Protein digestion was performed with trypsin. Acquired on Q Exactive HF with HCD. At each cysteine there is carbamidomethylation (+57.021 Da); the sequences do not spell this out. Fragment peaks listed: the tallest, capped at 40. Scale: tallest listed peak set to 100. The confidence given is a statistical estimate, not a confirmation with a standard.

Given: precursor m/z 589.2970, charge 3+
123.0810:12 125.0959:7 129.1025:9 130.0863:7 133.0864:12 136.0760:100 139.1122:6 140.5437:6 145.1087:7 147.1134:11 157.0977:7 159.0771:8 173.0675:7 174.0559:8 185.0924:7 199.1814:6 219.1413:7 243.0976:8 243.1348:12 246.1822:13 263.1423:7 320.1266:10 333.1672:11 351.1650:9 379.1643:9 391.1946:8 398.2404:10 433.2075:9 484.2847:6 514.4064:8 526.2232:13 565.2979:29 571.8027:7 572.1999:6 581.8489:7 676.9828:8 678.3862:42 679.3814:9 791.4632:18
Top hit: ASGYAFTNYLIEW(+3.99)VK (fairly confident)
Formula: C84H120N18O24 | Theoretical neutral mass: 1764.8723 Da | Explained intensity: 59% | Neutral mass: 1764.869 Da | Order not shown by the fragments: A1-S2, G3-Y4, A5-Y9, E12-W13
Fragment annotation: y1 = 147.1134; y2 = 246.1822; y4 = 565.2979; y5 = 678.3862; y6 = 791.4632; b2 = 159.0771; b4 = 379.1643; y1-H2O = 129.1025; y1-NH3 = 130.0863; a4 = 351.1650; IE internal = 243.1348; EW(+3.99) internal = 320.1266; IEW(+3.99) internal = 433.2075; imm. Y = 136.0760